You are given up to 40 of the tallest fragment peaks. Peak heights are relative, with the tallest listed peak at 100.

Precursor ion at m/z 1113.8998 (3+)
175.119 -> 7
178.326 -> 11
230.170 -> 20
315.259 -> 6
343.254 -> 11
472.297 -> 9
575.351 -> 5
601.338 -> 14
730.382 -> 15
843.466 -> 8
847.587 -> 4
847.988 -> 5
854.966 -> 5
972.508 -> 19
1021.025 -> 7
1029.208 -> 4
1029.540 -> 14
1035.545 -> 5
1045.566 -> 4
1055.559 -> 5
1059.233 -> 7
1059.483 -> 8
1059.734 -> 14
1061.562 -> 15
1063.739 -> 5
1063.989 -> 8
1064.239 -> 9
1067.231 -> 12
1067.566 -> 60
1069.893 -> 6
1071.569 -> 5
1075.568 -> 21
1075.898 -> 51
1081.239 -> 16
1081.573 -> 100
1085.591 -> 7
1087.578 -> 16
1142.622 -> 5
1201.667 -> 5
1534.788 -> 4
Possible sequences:
#1 [TMT6plex]-LEEELELGFSASPPSRS[Phospho]PPRFELSSLR [leaning, 75%]
#2 [TMT6plex]-LEEELELGFSASPPS[Phospho]RSPPRFELSSLR [doubtful, 10%]
#3 anything else [doubtful, 15%]
The peaks do not settle the modification site.
Ions assigned under the best match:
  230.170 whole tag
  972.508 b6
  1081.239 prec-H3PO4^3
  730.382 b4
  601.338 b3
  343.254 b1
  472.297 b2
  843.466 b5
  1021.025 b17-H3PO4^2
  1085.591 b7
  175.119 y1
  315.259 a1
  1142.622 b8
  575.351 y5
  1201.667 y10
  1534.788 b12

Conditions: Material from Mus musculus was analysed. The sample: strain: C57BL/6J; material: quadriceps muscle; extract: TiO2 phosphopeptide enrichment (acetyl-lysine flow-through); sex: male; mixed groups: young, aged, aged + Corylin, pooled reference. Enzyme: trypsin. These spectra were measured on Orbitrap Fusion Lumos.